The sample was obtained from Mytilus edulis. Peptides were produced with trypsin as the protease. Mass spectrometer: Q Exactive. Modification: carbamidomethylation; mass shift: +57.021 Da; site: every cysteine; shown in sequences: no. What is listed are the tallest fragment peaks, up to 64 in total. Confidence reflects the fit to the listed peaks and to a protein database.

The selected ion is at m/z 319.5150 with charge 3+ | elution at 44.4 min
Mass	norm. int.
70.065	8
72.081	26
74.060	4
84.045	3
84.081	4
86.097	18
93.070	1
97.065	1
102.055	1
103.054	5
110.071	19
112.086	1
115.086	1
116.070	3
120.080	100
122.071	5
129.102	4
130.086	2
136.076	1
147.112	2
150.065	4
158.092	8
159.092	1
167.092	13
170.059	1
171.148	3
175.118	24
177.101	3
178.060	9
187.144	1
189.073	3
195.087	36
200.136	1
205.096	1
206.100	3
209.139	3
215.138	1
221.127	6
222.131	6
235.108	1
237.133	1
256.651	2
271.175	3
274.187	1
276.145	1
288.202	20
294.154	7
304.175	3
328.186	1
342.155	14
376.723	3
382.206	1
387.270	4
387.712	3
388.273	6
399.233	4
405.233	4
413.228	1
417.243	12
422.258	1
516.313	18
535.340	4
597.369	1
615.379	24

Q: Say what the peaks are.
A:
y1 +R 175.118
y2 +L 288.202
y3 +E 417.243
y4 +V 516.313
y5 +V 615.379
y6^2+ +H 376.723
y7^2+ +G 405.233
b2 +FG 205.096
b3 +H 342.155
y1-NH3 158.092
y2-NH3 271.175
y3-H2O 399.233
y5-H2O 597.369
a2 177.101
internal GH-CO 167.092
internal GH 195.087
internal HV-CO 209.139
internal HV 237.133
internal GHV 294.154
internal VVE 328.186
imm. V 72.081
imm. E-H2O 84.045
imm. L/I 86.097
imm. E 102.055
imm. H 110.071
imm. R-NH3 112.086
imm. F 120.080

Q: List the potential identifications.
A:
- FGHVVELR, 99%

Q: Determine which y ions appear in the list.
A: y1, y2, y3, y4, y5, y6 and y7.

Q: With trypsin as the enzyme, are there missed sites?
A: The peptide contains none.